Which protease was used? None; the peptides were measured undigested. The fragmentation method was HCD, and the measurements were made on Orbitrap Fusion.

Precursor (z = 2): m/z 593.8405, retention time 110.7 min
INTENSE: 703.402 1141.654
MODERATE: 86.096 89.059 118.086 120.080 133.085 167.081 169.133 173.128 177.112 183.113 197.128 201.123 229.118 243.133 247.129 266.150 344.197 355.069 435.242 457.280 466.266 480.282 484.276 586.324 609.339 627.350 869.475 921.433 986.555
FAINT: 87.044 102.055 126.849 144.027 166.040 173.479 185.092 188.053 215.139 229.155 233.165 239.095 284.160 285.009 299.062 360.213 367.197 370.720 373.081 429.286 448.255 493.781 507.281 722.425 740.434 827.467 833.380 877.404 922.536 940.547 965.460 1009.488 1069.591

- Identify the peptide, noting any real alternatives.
  SLPSVPVFLEV (0.99)

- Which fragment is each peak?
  {"86.10": "imm(L/I)", "102.06": "imm(E)", "118.09": "y1", "120.08": "imm(F)", "173.13": "a2", "183.11": "b2-H2O", "201.12": "b2", "229.12": "y2-H2O", "247.13": "y2", "266.15": "int(PSV-H2O)", "284.16": "int(PSV)", "344.20": "int(PVF)", "360.21": "y3", "367.20": "b4-H2O", "457.28": "int(PVFL)", "466.27": "b5-H2O", "480.28": "int(PSVPV)", "484.28": "b5", "507.28": "y4", "586.32": "int(PVFLE)", "627.35": "int(PSVPVF)", "703.40": "y6", "827.47": "b8", "922.54": "b9-H2O", "940.55": "b9", "986.56": "y9", "1069.59": "b10"}

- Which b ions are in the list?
  b2, b5, b8, b9 and b10.